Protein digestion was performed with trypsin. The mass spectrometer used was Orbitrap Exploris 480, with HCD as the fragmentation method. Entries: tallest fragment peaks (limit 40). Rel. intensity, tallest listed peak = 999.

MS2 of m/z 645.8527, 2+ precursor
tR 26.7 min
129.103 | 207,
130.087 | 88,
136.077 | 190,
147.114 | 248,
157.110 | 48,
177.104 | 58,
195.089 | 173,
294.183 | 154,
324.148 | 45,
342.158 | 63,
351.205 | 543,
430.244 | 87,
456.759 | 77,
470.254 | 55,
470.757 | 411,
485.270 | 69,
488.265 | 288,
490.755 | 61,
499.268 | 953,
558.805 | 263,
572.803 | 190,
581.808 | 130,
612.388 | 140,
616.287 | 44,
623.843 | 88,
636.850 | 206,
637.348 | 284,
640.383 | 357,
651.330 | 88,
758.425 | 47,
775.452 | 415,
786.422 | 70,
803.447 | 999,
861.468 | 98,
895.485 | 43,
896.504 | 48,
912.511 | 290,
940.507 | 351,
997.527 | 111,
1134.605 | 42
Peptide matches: {"RATTPLYHGFK": "99%"}
Modifications: none; Chemical formula: C60H91N17O15; Mass error: +2.2 ppm; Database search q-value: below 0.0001; Measured neutral mass: 1289.691 Da
Marked peaks:
- y1-H2O, 129.103
- y1-NH3, 130.087
- imm. Y, 136.077
- y1, 147.114
- HG internal, 195.089
- y2, 294.183
- HGF internal, 342.158
- y3, 351.205
- b4, 430.244
- y4-H2O, 470.254
- b8(2+), 470.757
- y4, 488.265
- b9-NH3(2+), 490.755
- b9(2+), 499.268
- y10-H2O(2+), 558.805
- b10(2+), 572.803
- a6, 612.388
- p-H2O(2+), 636.850
- p-NH3(2+), 637.348
- b6, 640.383
- y5, 651.330
- a7, 775.452
- b7-NH3, 786.422
- b7, 803.447
- y7, 861.468
- a8, 912.511
- b8, 940.507
- b9, 997.527
- y10, 1134.605